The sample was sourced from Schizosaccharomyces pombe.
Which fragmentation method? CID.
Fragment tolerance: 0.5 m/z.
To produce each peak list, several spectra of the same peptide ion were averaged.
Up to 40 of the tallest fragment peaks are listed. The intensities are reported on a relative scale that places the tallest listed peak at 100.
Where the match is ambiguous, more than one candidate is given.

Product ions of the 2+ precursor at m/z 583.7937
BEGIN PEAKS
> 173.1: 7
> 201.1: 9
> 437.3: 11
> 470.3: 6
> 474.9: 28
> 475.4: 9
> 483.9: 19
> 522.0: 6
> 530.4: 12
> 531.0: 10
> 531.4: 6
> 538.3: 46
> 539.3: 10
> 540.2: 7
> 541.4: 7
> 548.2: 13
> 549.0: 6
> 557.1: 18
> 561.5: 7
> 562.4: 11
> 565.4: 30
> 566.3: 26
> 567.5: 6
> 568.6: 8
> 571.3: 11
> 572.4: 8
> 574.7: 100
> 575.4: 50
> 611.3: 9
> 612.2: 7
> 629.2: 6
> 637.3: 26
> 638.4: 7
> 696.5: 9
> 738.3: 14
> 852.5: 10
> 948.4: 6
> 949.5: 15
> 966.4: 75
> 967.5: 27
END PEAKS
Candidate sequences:
  TVNNTVTFDR: high, 99%
Modified residues: none
Molecular formula: C49H79N15O18
Backbone bonds with an ion: 6 of 9
Protein: Signal recognition particle receptor subunit alpha homolog (srp101, O43032)
Peak labels:
437.3	y3
538.3	y4
637.3	y5
738.3	y6
852.5	y7
966.4	y8
483.9	y8²⁺
201.1	b2
530.4	b5
629.2	b6
948.4	y8-H2O
949.5	y8-NH3
474.9	y8-H2O²⁺
611.3	b6-H2O
173.1	a2
574.7	p-H2O²⁺
539.3	y4 M+1
638.4	y5 M+1
967.5	y8 M+1